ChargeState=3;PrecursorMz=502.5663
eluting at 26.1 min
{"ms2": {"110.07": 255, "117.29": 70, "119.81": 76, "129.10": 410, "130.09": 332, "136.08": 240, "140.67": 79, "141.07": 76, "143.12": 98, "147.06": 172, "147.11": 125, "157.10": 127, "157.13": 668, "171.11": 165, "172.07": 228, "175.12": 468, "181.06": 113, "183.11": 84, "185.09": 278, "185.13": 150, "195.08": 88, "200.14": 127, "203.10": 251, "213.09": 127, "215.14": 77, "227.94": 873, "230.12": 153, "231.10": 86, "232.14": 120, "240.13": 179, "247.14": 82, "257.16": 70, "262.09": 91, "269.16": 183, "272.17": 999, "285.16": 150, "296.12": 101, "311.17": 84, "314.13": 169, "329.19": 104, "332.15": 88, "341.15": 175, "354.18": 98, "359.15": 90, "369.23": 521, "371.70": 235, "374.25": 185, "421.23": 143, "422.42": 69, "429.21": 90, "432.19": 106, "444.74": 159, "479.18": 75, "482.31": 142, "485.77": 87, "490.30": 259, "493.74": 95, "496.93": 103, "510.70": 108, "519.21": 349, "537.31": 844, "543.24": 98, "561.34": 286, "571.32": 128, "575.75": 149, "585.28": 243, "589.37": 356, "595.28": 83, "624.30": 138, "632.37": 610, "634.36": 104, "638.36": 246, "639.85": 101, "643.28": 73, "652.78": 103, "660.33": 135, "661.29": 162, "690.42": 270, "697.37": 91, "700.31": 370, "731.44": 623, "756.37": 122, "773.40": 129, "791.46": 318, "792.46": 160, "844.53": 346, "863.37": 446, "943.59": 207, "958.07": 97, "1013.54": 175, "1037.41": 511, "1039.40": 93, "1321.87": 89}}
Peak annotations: 175.12 is y(1) +R | 232.14 is y(2) +G | 585.28 is y(5) +SHE | 700.31 is y(6) +D | 863.37 is y(7) +Y | 432.19 is y(7)^2 | 1037.41 is y(8) +C[+71.0371] | 519.21 is y(8)^2 | 575.75 is y(9)^2 +I | 661.29 is y(11)^2 +GN | 185.13 is b(2) +AL | 510.70 is y(8)-NH3^2 | 652.78 is y(11)-NH3^2 | 157.13 is a(2) | 285.16 is int LGN | 110.07 is Imm-H | 136.08 is Imm-Y
Best hit: ALGNIC[+71.0371]YDSHEGR, probability 0.90
Chemical formula: C62H96N20O22S; Monoisotopic mass: 1504.6729 Da; Share of listed intensity explained: 24%; Bonds covered: 8 of 12; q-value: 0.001; Neutral mass: 1504.677 Da; Order taken from the database: A1-L2, G3-N4, S9-E11

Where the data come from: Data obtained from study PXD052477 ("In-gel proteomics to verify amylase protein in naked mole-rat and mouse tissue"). The study's record names Mus musculus and Heterocephalus glaber. Tissue homogenized in RIPA, SDS-PAGE, gel bands (22-65 kDa) excised, reduced, alkylated, trypsin digested, StageTip cleanup; nanoLC C18 on Orbitrap Exploris 480 with FAIMS (-40/-60 V), DDA top 12. Recorded for this sample: extract: in-gel tryptic digest. The digestion used trypsin. The instrument in this experiment was Orbitrap Exploris 480; ions were fragmented by HCD.